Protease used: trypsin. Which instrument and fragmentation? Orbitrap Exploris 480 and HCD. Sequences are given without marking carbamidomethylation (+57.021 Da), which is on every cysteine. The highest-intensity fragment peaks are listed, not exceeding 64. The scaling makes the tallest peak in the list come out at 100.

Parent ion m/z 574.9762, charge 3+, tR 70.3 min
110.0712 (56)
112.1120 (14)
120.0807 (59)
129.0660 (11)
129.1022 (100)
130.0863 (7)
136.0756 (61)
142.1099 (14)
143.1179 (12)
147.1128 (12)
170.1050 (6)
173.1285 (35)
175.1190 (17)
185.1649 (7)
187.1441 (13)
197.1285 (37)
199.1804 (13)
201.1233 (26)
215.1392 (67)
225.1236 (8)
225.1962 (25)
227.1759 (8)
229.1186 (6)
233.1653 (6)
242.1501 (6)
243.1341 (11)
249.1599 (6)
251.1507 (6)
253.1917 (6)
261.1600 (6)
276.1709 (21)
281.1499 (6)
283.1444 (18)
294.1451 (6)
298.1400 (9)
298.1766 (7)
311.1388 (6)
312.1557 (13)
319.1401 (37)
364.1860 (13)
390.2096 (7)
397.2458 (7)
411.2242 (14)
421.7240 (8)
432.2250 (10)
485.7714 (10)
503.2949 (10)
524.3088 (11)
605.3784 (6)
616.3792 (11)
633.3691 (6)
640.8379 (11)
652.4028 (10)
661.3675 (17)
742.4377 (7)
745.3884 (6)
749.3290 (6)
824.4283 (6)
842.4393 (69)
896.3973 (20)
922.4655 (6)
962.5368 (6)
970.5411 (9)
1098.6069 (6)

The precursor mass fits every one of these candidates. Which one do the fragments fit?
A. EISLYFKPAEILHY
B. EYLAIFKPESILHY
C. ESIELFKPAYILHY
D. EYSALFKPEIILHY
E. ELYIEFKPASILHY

A, which is EISLYFKPAEILHY. The b and y ions that match come to 9 for A, 3 for B, 3 for C, 2 for D and 3 for E.

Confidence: near certain
Explained peaks: {"319.1401": "y2+", "432.2250": "y3+", "745.3884": "y6+", "842.4393": "y7+", "421.7240": "y7++", "970.5411": "y8+", "485.7714": "y8++", "640.8379": "y10++", "243.1341": "b2+", "824.4283": "y7-H2O+", "225.1236": "b2-H2O+", "312.1557": "b3-H2O+", "215.1392": "a2+", "173.1285": "internal IS-CO", "199.1804": "internal IL-CO", "201.1233": "internal IS", "227.1759": "internal IL", "251.1507": "internal LH", "276.1709": "internal FK", "283.1444": "internal YF-CO", "298.1400": "internal PAE", "311.1388": "internal YF", "364.1860": "internal SLY", "411.2242": "internal PAEI", "524.3088": "internal PAEIL", "661.3675": "internal PAEILH", "110.0712": "imm(H)", "120.0807": "imm(F)", "136.0756": "imm(Y)"}